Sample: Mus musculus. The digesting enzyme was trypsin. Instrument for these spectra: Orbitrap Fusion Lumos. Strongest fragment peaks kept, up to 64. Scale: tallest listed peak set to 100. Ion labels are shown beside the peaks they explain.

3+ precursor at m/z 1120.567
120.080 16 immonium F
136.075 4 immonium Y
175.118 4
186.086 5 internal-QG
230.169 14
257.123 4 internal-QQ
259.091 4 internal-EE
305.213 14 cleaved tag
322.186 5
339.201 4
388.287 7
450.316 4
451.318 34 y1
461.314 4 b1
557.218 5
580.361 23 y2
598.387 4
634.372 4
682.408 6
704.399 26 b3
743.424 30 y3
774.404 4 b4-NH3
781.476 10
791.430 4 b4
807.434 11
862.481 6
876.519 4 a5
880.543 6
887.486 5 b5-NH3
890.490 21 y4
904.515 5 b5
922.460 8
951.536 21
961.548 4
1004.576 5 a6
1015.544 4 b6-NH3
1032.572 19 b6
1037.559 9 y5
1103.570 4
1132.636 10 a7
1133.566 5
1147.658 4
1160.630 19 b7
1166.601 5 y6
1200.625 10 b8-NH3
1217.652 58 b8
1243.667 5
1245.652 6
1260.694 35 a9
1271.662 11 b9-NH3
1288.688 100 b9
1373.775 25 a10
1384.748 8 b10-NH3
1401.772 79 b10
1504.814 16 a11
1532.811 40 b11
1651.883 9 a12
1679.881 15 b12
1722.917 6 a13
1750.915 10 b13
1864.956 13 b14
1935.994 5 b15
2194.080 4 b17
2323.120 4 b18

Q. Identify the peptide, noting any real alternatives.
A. (+304.21)-RQDSLQQGALMFANAEEEFFYEK(+304.21) (0.99)

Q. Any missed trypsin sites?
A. Yes, 1: after R1.

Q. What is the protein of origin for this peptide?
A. BRCA2 and CDKN1A-interacting protein (Bccip, Q9CWI3), residues 239 to 261.

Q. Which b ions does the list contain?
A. b1, b3, b4, b5, b6, b7, b8, b9, b10, b11, b12, b13, b14, b15, b17 and b18.